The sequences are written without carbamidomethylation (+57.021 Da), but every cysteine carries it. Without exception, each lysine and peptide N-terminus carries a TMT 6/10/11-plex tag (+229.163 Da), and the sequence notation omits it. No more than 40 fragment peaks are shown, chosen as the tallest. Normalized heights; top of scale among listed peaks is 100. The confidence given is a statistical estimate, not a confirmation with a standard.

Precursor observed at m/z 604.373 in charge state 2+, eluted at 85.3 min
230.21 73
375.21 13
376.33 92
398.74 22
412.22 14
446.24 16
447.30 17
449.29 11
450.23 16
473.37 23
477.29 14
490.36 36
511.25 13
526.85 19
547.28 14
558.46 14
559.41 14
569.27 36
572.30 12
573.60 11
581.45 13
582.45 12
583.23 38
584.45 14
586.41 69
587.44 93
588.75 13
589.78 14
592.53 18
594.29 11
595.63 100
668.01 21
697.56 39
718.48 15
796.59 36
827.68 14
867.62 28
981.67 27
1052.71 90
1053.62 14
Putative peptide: QLLIVANAH (confidence 0.65); alternatively QLILVANAH (confidence 0.30)
I/L variants: identical fragment masses.
Peak labels, taking the likeliest candidate:
412.22 → y_4
511.25 → y_5
584.45 → b_3
595.63 → prec-H2O^2
697.56 → b_4
796.59 → b_5
867.62 → b_6
981.67 → b_7
1052.71 → b_8
1053.62 → b_8 13C

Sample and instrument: The material is from Homo sapiens. Recorded for this sample: run type: fraction series; strain: Jurkat; material: cells; health: T-cell acute lymphoblastic leukemia cell line; time: 4 hours; tmt channels: vehicle (DMSO) x3, ALV1 1 µM, ALV2 1 µM; fraction: 22. Proteins were subjected to digestion with trypsin. Note that the data were acquired on Orbitrap Fusion Lumos with CID fragmentation. MS2 resolution: low (0.5 m/z tolerance).